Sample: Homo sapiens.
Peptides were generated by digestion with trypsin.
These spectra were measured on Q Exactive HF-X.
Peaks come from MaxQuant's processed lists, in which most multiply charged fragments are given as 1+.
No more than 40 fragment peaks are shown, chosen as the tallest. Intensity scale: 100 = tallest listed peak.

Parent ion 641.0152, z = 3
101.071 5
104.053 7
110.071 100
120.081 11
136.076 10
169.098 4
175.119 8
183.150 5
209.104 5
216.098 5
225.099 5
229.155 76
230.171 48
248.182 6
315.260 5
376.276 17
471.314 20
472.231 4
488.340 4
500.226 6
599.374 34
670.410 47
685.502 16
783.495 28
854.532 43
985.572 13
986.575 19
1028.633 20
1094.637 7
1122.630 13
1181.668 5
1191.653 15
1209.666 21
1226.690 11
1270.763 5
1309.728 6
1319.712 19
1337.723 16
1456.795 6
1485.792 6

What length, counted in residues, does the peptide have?
15 residues long.

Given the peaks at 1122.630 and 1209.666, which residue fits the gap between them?
The two peaks differ by 87.036; this matches serine (S), residue mass 87.032.

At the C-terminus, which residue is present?
Leucine or isoleucine (L/I).

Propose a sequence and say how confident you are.
[TMT6plex]-LQQAIAMHSQFHAPL [secure]

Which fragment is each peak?
229.155  y2
471.314  b2
599.374  b3
670.410  b4
783.495  b5
854.532  b6
985.572  b7
1122.630  b8
1209.666  b9
1337.723  b10
1191.653  b9-H2O
1319.712  b10-H2O
315.260  a1
1094.637  a8
1181.668  a9
1309.728  a10
169.098  int(AP)
209.104  int(HA)
216.098  int(SQ)
225.099  int(HS)
500.226  int(HSQF)
101.071  imm(Q)
104.053  imm(M)
110.071  imm(H)
120.081  imm(F)
230.171  whole tag

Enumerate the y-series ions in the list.
y2.